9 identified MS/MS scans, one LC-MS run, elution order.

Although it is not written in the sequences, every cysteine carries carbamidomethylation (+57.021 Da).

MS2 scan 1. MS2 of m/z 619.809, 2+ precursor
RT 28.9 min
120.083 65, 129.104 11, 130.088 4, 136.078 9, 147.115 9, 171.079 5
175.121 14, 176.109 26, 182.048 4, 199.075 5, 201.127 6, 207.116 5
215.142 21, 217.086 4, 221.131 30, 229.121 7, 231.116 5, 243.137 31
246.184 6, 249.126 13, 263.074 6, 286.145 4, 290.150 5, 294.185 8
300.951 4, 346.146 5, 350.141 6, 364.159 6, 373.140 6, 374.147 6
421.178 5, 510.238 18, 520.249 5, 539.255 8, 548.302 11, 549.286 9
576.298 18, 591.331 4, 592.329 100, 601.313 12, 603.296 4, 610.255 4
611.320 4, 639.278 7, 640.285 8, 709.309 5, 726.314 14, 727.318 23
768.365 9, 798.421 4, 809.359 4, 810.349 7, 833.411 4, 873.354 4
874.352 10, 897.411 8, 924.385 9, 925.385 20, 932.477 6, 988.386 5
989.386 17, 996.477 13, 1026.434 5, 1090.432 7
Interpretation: IEVETQSTM(+15.99)GK (fairly confident)
Assigned peaks: 129.104 is y1-H2O, 130.088 is y1-NH3, 147.115 is y1, 215.142 is a2, 243.137 is b2, 539.255 is y5, 768.365 is y7, 833.411 is y8-CH4SO, 897.411 is y8, 932.477 is y9-CH4SO, 996.477 is y9
Probably co-isolated: FTDM(+15.99)SEGYDR [z=2] - 175.121 is y1, 249.126 is b2, 290.150 is y2, 510.238 is y4, 639.278 is y5, 726.314 is y6, 873.354 is y7, 988.386 is y8

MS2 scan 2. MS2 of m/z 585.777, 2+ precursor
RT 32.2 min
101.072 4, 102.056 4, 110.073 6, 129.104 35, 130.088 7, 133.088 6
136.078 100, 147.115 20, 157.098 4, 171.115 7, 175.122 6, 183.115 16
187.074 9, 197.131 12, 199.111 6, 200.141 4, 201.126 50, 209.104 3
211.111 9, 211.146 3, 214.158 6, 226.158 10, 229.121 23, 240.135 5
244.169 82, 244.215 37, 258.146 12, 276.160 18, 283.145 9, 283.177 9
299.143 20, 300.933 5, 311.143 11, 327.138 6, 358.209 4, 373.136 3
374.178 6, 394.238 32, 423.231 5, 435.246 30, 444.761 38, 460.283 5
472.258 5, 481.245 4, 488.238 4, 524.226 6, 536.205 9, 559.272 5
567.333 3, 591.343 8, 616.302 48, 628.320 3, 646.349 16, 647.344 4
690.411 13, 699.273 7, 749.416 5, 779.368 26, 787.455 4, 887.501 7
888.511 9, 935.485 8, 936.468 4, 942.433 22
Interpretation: EVYYGAEDPK (confident)
Assigned peaks: 102.056 is a1, 129.104 is y1-H2O, 130.088 is y1-NH3, 136.078 is immonium Y, 147.115 is y1, 201.126 is a2, 211.111 is b2-H2O, 226.158 is y2-H2O, 229.121 is b2, 244.169 is y2, 299.143 is int. YY-CO, 327.138 is int. YY, 374.178 is b3-H2O, 488.238 is y4, 616.302 is y6, 779.368 is y7, 942.433 is y8

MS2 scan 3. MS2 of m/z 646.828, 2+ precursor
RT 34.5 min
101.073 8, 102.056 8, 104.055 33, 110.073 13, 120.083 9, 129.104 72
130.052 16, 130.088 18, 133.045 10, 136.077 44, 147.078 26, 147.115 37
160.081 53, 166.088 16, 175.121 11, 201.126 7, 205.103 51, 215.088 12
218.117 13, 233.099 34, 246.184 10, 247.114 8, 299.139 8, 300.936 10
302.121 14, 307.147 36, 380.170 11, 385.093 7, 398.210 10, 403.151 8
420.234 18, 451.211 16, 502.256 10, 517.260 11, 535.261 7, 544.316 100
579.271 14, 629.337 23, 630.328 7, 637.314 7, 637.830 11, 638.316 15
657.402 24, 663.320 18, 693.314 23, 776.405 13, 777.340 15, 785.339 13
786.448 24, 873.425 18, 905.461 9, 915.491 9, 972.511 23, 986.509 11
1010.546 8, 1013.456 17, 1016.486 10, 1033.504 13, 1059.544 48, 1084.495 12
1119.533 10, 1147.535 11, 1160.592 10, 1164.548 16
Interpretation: KMQELGADICK (confident)
Assigned peaks: 101.073 is immonium Q, 102.056 is immonium E, 104.055 is immonium M, 129.104 is y1-H2O, 130.088 is y1-NH3, 133.045 is immonium C(cam), 147.115 is y1, 307.147 is y2, 420.234 is y3, 517.260 is y9++, 535.261 is y4, 637.830 is prec-H2O++, 638.316 is prec-NH3++, 663.320 is y6, 776.405 is y7, 873.425 is b8, 986.509 is b9, 1016.486 is y9-NH3, 1033.504 is y9, 1147.535 is y10-NH3, 1164.548 is y10

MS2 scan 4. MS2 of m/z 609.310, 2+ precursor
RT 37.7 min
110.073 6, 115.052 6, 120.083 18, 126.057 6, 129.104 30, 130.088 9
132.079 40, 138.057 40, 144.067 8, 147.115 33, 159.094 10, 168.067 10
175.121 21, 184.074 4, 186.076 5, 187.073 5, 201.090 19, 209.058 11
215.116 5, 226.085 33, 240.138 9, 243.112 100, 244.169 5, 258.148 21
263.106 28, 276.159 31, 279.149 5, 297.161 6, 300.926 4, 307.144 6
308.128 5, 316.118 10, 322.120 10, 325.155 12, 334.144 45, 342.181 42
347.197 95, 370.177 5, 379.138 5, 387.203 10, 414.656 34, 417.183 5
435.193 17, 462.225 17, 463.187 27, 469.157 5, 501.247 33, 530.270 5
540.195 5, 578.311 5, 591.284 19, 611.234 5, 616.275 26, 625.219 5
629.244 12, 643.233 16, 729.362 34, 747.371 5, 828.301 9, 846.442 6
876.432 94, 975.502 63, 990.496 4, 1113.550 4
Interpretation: NQVFIDNPDR (confident)
Assigned peaks: 120.083 is immonium F, 175.121 is y1, 215.116 is a2, 226.085 is b2-NH3, 243.112 is b2, 325.155 is b3-NH3, 342.181 is b3, 370.177 is y3-NH3, 387.203 is y3, 501.247 is y4, 616.275 is y5, 729.362 is y6, 876.432 is y7, 975.502 is y8

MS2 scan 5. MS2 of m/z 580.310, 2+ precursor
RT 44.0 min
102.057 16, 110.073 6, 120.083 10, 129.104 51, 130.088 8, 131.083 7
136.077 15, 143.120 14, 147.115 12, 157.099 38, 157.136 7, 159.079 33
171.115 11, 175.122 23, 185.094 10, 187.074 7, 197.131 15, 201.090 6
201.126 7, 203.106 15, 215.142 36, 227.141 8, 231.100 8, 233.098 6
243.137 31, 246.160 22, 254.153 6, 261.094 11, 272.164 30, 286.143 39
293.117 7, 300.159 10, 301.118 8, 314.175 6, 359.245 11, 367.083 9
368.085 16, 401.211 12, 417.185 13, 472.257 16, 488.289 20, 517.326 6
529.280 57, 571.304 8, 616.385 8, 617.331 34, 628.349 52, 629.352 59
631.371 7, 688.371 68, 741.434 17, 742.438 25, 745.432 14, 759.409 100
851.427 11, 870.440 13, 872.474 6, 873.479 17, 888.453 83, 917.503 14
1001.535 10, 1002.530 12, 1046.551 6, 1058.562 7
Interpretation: TGLEAAEELAR (confident)
Assigned peaks: 102.057 is immonium E, 131.083 is a2, 159.079 is b2, 175.122 is y1, 246.160 is y2, 254.153 is b3-H2O, 272.164 is b3, 300.159 is int. GLE, 314.175 is int. LEA, 359.245 is y3, 401.211 is b4, 488.289 is y4, 571.304 is prec-H2O++, 617.331 is y5, 688.371 is y6, 759.409 is y7, 870.440 is y8-H2O, 888.453 is y8, 1001.535 is y9, 1002.530 is y9 M+1, 1058.562 is y10
Probably co-isolated: GVEMIVGPEAR [z=2] - 157.099 is b2, 286.143 is b3, 417.185 is b4, 472.257 is y4, 529.280 is y5, 628.349 is y6, 741.434 is y7, 872.474 is y8

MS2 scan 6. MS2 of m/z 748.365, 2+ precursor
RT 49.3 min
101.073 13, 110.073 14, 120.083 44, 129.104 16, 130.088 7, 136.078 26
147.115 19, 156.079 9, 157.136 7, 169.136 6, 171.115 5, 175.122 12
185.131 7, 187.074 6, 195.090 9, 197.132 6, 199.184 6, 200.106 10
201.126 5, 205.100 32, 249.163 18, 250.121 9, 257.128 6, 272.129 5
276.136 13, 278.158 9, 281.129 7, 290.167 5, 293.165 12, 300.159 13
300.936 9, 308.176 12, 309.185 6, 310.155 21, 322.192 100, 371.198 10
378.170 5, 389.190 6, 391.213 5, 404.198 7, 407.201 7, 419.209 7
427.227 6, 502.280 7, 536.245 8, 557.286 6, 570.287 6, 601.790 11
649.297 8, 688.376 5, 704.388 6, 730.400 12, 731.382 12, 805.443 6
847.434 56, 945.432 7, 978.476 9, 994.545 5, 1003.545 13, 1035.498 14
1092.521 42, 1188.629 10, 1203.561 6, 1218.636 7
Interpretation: FGAQGGMPTLEEMK (fairly confident)
Assigned peaks: 101.073 is immonium Q, 120.083 is immonium F, 129.104 is y1-H2O, 130.088 is y1-NH3, 147.115 is y1, 205.100 is b2, 257.128 is int. GAQ, 276.136 is b3, 278.158 is y2, 389.190 is y3-H2O, 404.198 is b4, 407.201 is y3, 536.245 is y4, 570.287 is int. PTLEE, 601.790 is y11-H2O++, 847.434 is y7, 978.476 is y8, 1035.498 is y9, 1092.521 is y10, 1203.561 is y11-NH3

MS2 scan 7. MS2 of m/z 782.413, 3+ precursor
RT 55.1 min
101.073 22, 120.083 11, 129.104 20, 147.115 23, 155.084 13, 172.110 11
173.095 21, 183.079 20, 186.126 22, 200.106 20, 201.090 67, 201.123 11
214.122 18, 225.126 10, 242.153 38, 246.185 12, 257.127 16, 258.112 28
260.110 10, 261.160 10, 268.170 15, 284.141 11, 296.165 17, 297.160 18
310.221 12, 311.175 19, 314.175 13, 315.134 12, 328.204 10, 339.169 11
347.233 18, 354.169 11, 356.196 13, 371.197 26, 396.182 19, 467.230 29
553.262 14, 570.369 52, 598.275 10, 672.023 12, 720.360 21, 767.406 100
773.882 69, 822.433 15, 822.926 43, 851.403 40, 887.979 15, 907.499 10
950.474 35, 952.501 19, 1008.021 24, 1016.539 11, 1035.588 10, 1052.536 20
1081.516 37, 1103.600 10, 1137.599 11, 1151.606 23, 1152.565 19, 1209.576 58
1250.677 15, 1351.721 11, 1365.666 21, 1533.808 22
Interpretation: EAIQEIQPWFNHTYQITVK (confident)
Assigned peaks: 101.073 is immonium Q, 120.083 is immonium F, 129.104 is y1-H2O, 147.115 is y1, 173.095 is a2, 183.079 is b2-H2O, 201.090 is b2, 246.185 is y2, 296.165 is b3-H2O, 314.175 is b3, 347.233 is y3, 371.197 is int. IQE, 570.369 is y5-H2O, 767.406 is y12++, 822.433 is y13-H2O++, 822.926 is y13-NH3++, 887.979 is y14++, 952.501 is y15++, 1008.021 is y16-NH3++, 1016.539 is y16++, 1103.600 is y9, 1250.677 is y10, 1533.808 is y12
Probably co-isolated: QAGVGAMVMSEISER [z=2] - 200.106 is b2, 257.127 is b3, 356.196 is b4, 720.360 is y6, 851.403 is y7, 950.474 is y8, 1081.516 is y9, 1209.576 is y11, 1365.666 is y13

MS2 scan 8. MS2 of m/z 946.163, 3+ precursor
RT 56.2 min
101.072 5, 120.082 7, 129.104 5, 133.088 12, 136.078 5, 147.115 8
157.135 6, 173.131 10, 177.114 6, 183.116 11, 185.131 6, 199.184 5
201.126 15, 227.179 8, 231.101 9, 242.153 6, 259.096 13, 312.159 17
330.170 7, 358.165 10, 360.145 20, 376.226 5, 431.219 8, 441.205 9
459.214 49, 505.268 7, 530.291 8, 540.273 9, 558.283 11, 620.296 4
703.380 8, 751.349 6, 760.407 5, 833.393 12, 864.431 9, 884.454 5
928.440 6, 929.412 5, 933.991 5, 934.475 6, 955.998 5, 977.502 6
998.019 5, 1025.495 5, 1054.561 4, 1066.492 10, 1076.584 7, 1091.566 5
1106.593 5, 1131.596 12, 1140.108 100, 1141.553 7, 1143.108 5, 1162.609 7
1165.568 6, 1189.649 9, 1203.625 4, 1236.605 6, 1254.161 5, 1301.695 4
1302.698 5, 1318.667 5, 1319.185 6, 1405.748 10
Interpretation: VTEEVPASILQNHENVVIIMDESAAK (fairly confident)
Assigned peaks: 101.072 is immonium Q, 129.104 is y1-H2O, 147.115 is y1, 173.131 is a2, 183.116 is b2-H2O, 199.184 is int. IL-CO, 201.126 is b2, 227.179 is int. IL, 231.101 is int. TE, 242.153 is int. LQ, 259.096 is int. EE, 312.159 is b3-H2O, 330.170 is b3, 358.165 is int. EEV, 360.145 is int. TEE, 376.226 is y4, 431.219 is a4, 441.205 is b4-H2O, 459.214 is b4, 505.268 is y5, 530.291 is a5, 540.273 is b5-H2O, 558.283 is b5, 620.296 is y6, 864.431 is y8, 955.998 is y17++, 977.502 is y9, 1076.584 is y10, 1091.566 is y20++, 1131.596 is y21-NH3++, 1140.108 is y21++, 1254.161 is y23++

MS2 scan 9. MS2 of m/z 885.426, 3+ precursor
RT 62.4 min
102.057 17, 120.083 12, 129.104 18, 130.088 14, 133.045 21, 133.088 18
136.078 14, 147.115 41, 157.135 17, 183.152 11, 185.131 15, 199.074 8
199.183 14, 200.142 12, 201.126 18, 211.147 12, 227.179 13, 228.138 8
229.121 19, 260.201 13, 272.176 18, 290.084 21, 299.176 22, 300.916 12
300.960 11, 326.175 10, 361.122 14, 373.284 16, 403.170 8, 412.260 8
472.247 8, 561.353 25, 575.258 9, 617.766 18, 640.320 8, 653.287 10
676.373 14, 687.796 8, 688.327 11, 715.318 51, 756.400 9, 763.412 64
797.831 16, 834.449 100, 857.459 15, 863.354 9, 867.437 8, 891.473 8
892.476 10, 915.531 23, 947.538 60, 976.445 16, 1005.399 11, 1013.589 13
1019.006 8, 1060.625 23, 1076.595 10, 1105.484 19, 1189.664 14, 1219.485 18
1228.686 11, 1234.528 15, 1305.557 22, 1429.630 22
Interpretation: DKLDEM(+15.99)DLEEACELLASDGMLIK (confident)
Assigned peaks: 102.057 is immonium E, 129.104 is y1-H2O, 130.088 is y1-NH3, 133.045 is immonium C(cam), 147.115 is y1, 157.135 is int. LA-CO, 185.131 is int. LA, 199.183 is int. LL-CO, 201.126 is int. LD-CO, 227.179 is int. LL, 229.121 is int. LD, 260.201 is y2, 290.084 is int. CE, 361.122 is int. EAC, 373.284 is y3, 403.170 is int. CEL, 472.247 is b4, 561.353 is y5, 617.766 is b10++, 653.287 is b11++, 676.373 is y6, 763.412 is y7, 797.831 is b13++, 834.449 is y8, 863.354 is b7, 947.538 is y9, 976.445 is b8, 1060.625 is y10, 1105.484 is b9, 1189.664 is y11, 1234.528 is b10, 1305.557 is b11

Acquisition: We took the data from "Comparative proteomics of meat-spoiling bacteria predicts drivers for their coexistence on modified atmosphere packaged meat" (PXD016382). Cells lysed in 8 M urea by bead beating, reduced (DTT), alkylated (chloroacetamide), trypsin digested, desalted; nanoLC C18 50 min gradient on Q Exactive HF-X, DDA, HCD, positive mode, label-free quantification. Sample conditions: material: bacterial cells; medium: meat simulation medium; time: exponential growth phase. The proteins underwent trypsin digestion. Tandem mass spectra were obtained on Q Exactive HF-X by means of HCD fragmentation.